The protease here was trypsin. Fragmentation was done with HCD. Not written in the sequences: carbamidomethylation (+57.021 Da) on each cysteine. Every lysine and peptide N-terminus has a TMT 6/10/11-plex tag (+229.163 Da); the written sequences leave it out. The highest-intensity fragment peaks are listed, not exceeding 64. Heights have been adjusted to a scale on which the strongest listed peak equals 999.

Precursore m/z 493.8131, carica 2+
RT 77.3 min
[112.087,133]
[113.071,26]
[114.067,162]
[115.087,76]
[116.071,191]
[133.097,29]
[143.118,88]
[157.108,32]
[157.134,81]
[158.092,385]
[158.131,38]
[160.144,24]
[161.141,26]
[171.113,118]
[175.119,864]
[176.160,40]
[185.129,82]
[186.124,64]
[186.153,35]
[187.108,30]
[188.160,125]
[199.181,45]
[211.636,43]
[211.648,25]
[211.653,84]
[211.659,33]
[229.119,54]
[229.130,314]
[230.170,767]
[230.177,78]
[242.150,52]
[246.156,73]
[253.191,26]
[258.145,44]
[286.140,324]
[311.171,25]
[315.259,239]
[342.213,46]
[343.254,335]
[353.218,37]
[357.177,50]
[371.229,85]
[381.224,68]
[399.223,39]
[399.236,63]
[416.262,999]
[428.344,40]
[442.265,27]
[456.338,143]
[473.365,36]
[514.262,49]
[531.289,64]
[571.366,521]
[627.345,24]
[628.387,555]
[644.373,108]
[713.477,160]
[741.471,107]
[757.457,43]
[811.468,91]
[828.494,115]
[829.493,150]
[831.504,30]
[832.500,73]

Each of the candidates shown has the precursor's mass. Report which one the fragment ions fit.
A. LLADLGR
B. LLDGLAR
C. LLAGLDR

B, peptide LLDGLAR. Ion types: b and y; matched: 5 for A, 10 for B and 5 for C.

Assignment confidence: confident, 99%
Fragment assignments:
175.119  y1 +R
246.156  y2 +A
416.262  y4 +GL
531.289  y5 +D
644.373  y6 +L
343.254  b1 +L
456.338  b2 +L
571.366  b3 +D
628.387  b4 +G
741.471  b5 +L
157.108  y1-H2O
158.092  y1-NH3
229.130  y2-NH3
342.213  y3-NH3
399.236  y4-NH3
514.262  y5-NH3
627.345  y6-NH3
315.259  a1
428.344  a2
713.477  a5
143.118  GL-CO internal
157.134  LA-CO internal
171.113  GL internal
185.129  LA internal
229.119  LD internal
242.150  GLA internal
286.140  LDG internal
357.177  DGLA internal
399.223  LDGL internal
112.087  immonium R-NH3
230.170  intact tag